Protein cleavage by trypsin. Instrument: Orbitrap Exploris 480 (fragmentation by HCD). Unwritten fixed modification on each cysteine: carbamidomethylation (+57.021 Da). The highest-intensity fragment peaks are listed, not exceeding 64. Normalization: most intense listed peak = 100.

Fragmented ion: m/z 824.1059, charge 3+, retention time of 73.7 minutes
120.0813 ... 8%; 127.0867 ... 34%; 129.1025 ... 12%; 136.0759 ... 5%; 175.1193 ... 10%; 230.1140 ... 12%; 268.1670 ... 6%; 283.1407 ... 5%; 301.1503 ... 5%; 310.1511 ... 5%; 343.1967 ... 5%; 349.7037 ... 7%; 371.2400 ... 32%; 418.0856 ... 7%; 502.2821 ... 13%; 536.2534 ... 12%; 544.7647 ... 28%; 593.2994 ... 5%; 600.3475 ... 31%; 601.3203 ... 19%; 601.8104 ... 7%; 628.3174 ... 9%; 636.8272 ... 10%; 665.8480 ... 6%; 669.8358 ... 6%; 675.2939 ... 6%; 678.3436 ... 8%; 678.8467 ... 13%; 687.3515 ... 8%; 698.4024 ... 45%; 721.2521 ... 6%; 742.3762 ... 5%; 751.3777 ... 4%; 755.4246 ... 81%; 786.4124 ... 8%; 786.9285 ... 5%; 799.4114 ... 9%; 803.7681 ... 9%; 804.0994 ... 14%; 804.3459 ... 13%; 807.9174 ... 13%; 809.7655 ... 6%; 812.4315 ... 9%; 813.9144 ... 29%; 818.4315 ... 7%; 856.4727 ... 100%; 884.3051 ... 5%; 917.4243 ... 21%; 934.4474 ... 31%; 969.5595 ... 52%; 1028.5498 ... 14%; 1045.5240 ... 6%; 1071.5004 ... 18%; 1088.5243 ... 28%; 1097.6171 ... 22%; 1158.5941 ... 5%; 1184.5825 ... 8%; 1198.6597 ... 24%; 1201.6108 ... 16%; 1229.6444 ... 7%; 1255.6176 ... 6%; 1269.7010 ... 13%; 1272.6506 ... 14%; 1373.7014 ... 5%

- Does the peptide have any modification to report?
  Yes. Modification(s): carbamylation on K10.

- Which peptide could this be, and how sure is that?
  {"KGDSSAEELK[Carbamyl]LATQLTGPVMPVR": "90%"}

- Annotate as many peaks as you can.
  175.1193 = y(1) | 230.1140 = int. TQ | 283.1407 = b(3)-H2O | 301.1503 = b(3) | 343.1967 = int. TQL | 349.7037 = y(6)²⁺ | 371.2400 = y(3) | 502.2821 = y(4) | 536.2534 = b(10)-NH3²⁺ | 544.7647 = b(10)²⁺ | 628.3174 = b(12)-NH3²⁺ | 636.8272 = b(12)²⁺ | 675.2939 = b(7) | 678.3436 = b(13)-H2O²⁺ | 678.8467 = b(13)-H2O²⁺ M+1 | 687.3515 = b(13)²⁺ | 698.4024 = y(6) | 742.3762 = b(14)-H2O²⁺ | 751.3777 = b(14)²⁺ | 755.4246 = y(7) | 799.4114 = b(15)-NH3²⁺ | 804.3459 = b(8) | 807.9174 = b(15)²⁺ | 818.4315 = precursor-NH3³⁺ | 856.4727 = y(8) | 917.4243 = b(9) | 969.5595 = y(9) | 1071.5004 = b(10)-NH3 | 1088.5243 = b(10) | 1097.6171 = y(10) | 1184.5825 = b(11)-NH3 | 1198.6597 = y(11) | 1201.6108 = b(11) | 1255.6176 = b(12)-NH3 | 1269.7010 = y(12) | 1272.6506 = b(12) | 1373.7014 = b(13)

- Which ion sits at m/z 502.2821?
  m/z: 502.2821 | Ion: y(4) | Description: the last 4 residues (MPVR), charge 1+